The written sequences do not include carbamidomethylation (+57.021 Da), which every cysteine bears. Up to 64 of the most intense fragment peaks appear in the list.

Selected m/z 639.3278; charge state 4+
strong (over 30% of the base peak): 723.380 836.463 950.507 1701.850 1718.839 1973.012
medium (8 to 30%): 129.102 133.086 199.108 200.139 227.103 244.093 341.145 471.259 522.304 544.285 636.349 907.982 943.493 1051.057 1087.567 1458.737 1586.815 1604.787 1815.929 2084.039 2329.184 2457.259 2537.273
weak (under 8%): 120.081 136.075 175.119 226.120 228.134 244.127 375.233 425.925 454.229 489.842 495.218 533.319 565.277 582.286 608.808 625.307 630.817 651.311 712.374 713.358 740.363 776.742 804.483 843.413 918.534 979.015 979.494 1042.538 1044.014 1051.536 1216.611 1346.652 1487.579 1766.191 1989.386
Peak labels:
120.081,immonium F
175.119,y1
199.108,a2
200.139,internal NL-CO
227.103,b2
228.134,internal NL
244.093,internal EN
244.127,internal DK
341.145,b3
375.233,y3
454.229,b4
522.304,y4
544.285,y9^2
582.286,b5
608.808,y10^2
636.349,y5
651.311,b6-H2O
723.380,y6
740.363,b7
776.742,y20^3
836.463,y7
907.982,y15^2
943.493,y16^2
950.507,y8
1042.538,y18-NH3^2
1051.057,y18^2
1087.567,y9
1216.611,y10
1458.737,y12
1586.815,y13
1604.787,b14
1701.850,y14
1718.839,b15
1973.012,y17
2084.039,y18-NH3
2457.259,y21
Peptide matches:
1. PENLQSALDKLEEHNISNFLSR: very high
Monoisotopic mass: 2553.2823 Da; Precursor mass error: -0.1 ppm; Backbone bonds with an ion: 19 of 21; Source protein: Telomere-associated protein RIF1 (LOC113505627, A0A7E5WTS0); Position in protein: 2-23; Protein's organism: Trichoplusia ni; Neutral mass: 2553.282 Da; Residues the ladder does not order: L11-E12, L20-S21

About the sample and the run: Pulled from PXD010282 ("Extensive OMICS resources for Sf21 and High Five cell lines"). Species in the dataset: Spodoptera frugiperda and Trichoplusia ni. Digestion of the proteins employed trypsin. Multiply charged fragments may be listed at their singly charged m/z, since the data were charge-deconvoluted.